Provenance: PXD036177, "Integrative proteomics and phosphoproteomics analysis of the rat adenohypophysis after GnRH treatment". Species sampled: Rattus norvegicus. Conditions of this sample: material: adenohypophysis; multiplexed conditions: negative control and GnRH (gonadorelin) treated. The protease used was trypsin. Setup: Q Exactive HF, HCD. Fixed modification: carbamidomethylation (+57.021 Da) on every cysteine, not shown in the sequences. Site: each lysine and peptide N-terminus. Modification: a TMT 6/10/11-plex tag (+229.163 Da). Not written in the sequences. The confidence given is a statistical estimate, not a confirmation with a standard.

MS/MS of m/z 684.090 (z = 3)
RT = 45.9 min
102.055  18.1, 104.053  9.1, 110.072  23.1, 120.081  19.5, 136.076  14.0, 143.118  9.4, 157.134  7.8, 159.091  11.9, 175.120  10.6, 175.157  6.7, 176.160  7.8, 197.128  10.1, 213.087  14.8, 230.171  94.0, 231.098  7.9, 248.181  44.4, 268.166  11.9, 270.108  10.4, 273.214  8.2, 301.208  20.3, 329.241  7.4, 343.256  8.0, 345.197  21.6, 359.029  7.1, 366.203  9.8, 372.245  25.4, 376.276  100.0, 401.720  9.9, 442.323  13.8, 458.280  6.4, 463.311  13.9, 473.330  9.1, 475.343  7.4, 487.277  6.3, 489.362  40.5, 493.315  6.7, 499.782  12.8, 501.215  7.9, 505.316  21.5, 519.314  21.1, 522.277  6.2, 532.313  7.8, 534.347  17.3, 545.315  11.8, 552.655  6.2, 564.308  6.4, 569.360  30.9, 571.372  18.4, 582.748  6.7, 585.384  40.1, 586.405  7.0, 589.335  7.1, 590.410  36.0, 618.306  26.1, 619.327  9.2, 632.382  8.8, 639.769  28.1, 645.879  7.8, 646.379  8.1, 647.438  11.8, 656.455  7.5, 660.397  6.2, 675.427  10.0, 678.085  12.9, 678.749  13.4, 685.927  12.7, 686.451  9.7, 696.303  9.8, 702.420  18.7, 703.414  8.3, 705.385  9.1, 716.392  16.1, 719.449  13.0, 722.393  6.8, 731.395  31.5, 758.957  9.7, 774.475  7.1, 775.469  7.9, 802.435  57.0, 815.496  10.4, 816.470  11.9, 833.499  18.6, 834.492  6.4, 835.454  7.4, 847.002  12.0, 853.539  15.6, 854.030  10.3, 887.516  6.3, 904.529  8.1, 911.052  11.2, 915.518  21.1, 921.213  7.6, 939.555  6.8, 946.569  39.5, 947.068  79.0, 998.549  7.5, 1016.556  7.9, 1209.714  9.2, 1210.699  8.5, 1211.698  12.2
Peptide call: DLKPENLLLASK + a sodium ion in place of a proton (+21.982 Da) (site open) [0.90]
Measured neutral mass: 2049.248 Da
Assigned peaks: y1+ = 376.276; tag ion = 230.171; y11+++ = 569.360; y5-NH3++ = 372.245; b1+ = 345.197; b8++ = 702.420; y3+ = 534.347; y11++ = 853.539; y2+ = 463.311; p-H2O+++ = 678.085; y4+ = 647.438; b9++ = 758.957; b7++ isotope = 646.379; b7++ = 645.879; b5++ = 532.313; b6++ = 589.335; b2+ = 458.280